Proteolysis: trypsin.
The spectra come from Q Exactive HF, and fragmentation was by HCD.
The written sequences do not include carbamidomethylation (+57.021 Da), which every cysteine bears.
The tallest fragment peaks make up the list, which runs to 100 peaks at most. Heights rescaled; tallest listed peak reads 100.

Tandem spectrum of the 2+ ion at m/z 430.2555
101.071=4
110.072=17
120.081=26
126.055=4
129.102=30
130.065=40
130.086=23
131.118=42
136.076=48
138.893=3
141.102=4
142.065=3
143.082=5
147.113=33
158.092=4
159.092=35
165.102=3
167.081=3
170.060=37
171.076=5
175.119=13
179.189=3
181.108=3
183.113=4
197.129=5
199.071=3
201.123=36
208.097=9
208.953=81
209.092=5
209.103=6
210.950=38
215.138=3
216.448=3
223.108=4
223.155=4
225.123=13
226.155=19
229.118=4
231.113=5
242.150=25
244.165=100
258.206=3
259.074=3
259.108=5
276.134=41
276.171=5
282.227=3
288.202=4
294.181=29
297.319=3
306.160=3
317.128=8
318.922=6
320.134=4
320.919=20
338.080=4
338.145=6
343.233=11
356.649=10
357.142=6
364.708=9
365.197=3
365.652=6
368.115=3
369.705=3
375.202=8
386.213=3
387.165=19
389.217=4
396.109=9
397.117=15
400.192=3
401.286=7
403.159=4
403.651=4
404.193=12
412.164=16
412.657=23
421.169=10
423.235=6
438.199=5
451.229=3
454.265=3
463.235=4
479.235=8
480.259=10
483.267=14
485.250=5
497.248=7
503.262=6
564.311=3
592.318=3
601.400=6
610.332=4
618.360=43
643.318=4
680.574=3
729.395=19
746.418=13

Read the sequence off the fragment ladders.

For the precursor at m/z 430.2555 in charge state 2+, the neutral mass is 858.496 Da.

y fragments, read from the C-terminus, starting with one water and one proton (19.018):
y1 147.113: +128.095 = K
y2 244.165: +97.052 = P
y3 343.233: +99.068 = V
y5 618.360: +275.127 = a gap that may be F + Q, or K + M(+15.99) (this step gives no order)
y6 746.418: +128.058 = Q
Interval from the last y ion to the full peptide (MH+): 113.09 = L/I

b series (read from the N-terminus; start 1.007, a proton):
b2 242.150: +241.143 = a gap that may be L/I + Q (this step gives no order)
b3 389.217: +147.067 = F

b 389.217 plus y 343.233 differs from the neutral mass plus two protons by 128.06 = Q

LQFQVPK, calculated mass 858.496 Da, is the peptide that was matched. Telling L from I takes more than these masses.

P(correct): 0.99
Assigned peaks: 101.071 [Imm-Q], 120.081 [Imm-F], 129.102 [y1-H2O], 130.086 [y1-NH3], 147.113 [y1], 225.123 [b2-NH3], 226.155 [y2-H2O], 242.150 [b2], 244.165 [y2], 343.233 [y3], 365.197 [y6-NH3^2], 375.202 [internal FQV], 389.217 [b3], 404.193 [internal QFQ], 454.265 [y4-NH3], 503.262 [internal QFQV], 618.360 [y5], 729.395 [y6-NH3], 746.418 [y6]